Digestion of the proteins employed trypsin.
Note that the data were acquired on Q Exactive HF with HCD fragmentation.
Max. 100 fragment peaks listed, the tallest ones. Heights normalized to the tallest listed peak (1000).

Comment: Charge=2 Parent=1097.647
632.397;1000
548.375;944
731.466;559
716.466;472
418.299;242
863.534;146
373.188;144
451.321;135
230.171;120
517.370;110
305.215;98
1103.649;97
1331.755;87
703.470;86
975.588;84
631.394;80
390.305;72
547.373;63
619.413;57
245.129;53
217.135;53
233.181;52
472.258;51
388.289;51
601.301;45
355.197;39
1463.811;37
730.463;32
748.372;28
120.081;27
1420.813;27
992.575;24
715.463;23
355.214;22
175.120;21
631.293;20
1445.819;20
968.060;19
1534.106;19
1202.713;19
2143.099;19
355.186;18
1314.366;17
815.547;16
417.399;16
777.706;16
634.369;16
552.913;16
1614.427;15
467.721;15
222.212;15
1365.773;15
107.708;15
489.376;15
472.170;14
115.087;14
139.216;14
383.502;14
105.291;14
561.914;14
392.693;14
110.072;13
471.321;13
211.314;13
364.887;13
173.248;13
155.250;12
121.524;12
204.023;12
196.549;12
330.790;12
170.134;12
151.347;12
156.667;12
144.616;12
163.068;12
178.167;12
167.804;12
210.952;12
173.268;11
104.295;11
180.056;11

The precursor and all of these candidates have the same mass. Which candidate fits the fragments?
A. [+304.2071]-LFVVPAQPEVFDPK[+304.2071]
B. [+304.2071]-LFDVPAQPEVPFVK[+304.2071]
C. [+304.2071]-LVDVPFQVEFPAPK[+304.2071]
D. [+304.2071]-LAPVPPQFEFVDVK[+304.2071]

C

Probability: 0.99
Matched peaks:
120.08: Imm-F
217.14: int(PF-28)
245.13: int(PF)
305.22: cleaved tag
373.19: int(PFQ)
390.31: a1
418.30: b1
451.32: y1
472.26: int(VPFQ)
489.38: a2
517.37: b2
548.38: y2
601.30: int(PFQVE)
619.41: y3
632.40: b3
703.47: a4
716.47: y4
731.47: b4
748.37: int(PFQVEF)
863.53: y5
975.59: b6
992.58: y6
1103.65: b7
1202.71: b8
1331.76: b9
1445.82: y10-18